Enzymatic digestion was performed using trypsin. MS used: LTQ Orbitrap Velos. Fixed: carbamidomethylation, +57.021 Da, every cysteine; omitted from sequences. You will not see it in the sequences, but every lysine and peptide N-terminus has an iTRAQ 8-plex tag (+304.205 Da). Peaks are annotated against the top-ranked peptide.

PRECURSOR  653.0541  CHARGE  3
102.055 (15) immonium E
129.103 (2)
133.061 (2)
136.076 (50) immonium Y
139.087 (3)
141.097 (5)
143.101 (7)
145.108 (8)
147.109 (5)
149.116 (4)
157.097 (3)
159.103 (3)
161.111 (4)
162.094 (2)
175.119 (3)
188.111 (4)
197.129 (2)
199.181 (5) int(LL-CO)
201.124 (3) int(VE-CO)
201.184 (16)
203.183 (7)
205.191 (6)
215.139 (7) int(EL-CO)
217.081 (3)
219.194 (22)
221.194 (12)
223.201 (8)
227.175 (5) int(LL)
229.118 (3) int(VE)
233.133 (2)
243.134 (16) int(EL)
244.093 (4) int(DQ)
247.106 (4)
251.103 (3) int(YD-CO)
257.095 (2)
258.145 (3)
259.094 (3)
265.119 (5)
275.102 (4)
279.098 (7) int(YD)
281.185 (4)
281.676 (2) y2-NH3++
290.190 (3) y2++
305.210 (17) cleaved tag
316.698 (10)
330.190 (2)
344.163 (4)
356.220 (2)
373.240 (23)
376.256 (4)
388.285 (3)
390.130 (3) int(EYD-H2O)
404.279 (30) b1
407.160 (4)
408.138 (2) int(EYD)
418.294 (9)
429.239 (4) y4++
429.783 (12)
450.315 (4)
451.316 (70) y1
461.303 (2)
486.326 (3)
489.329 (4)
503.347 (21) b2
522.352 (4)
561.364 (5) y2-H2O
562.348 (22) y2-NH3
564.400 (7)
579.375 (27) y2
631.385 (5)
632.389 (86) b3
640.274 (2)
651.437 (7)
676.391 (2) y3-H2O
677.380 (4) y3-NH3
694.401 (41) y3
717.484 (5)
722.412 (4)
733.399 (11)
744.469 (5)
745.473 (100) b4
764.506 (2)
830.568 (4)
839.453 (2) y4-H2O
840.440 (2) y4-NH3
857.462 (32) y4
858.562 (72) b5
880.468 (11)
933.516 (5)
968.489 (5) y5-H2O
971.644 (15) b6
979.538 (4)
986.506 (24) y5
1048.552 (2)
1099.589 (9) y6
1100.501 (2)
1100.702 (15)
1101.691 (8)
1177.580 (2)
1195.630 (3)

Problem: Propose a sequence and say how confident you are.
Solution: VVELLLEYDQK (confidence 99%)

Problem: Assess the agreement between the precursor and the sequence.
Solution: Calc. m/z 653.0537, error +0.6 ppm.

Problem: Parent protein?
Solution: Beta-catenin-like protein 1 N-terminal domain-containing protein (PTTT1_LOCUS11729, A0A8J9TH50), residues 558 to 568.